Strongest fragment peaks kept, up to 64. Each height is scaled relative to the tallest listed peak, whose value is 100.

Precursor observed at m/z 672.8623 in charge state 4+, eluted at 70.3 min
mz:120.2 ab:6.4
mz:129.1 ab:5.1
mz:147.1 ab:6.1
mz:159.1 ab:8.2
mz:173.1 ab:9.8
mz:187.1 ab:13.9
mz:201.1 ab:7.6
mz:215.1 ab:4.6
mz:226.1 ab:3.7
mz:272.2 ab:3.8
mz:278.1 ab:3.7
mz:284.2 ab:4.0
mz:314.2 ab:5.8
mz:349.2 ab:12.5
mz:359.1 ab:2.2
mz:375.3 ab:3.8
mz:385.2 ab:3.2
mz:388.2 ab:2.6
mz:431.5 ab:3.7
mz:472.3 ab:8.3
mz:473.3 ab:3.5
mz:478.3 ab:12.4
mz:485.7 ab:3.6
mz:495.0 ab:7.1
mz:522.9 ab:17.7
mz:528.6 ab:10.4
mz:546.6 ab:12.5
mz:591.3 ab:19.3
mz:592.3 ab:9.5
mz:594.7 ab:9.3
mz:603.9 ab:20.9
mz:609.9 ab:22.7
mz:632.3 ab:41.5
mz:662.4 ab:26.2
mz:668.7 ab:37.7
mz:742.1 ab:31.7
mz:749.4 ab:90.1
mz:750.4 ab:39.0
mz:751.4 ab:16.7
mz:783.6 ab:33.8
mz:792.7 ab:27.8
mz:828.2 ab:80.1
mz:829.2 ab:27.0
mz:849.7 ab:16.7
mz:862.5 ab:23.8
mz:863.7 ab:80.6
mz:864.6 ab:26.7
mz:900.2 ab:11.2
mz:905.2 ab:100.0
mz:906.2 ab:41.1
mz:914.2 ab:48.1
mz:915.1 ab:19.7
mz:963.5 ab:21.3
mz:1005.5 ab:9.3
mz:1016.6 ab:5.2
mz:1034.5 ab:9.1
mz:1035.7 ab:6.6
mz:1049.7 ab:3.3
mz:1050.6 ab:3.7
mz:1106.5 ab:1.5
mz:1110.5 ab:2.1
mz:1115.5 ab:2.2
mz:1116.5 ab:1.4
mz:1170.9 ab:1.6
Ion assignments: {"y1": 147.1, "y2": 278.1, "y3": 349.2, "y4": 478.3, "y5": 591.3, "y6": 662.4, "y7": 749.4, "y7++": 375.3, "y8": 862.5, "y9": 963.5, "y10": 1034.5, "y12++": 603.9, "b12++": 742.1, "b13++": 792.7, "b13+++": 528.6, "b14++": 828.2, "b15++": 863.7, "b16++": 914.2, "b16+++": 609.9, "b19++": 1049.7, "y1-H2O": 129.1, "y10-H2O": 1016.6, "b13-H2O++": 783.6, "b16-H2O++": 905.2, "y5 isotope": 592.3, "y7 isotope": 750.4, "y10 isotope": 1035.7}
Best match: LREEKDRLLAEETAATISAIEAMK
P(correct): 99%
Modified residues: none | Formula: C114H198N32O40S | Precursor mass error: +1.4 ppm | Intensity explained: 65% | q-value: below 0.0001 | Order not shown by the fragments: L1-E12

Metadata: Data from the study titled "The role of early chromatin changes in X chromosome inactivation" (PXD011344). Sample: Mus musculus. Proteins were proteolysed with trypsin. The fragmentation method was HCD, and the measurements were made on Orbitrap Fusion. Fragment m/z values are accurate only to about 0.5.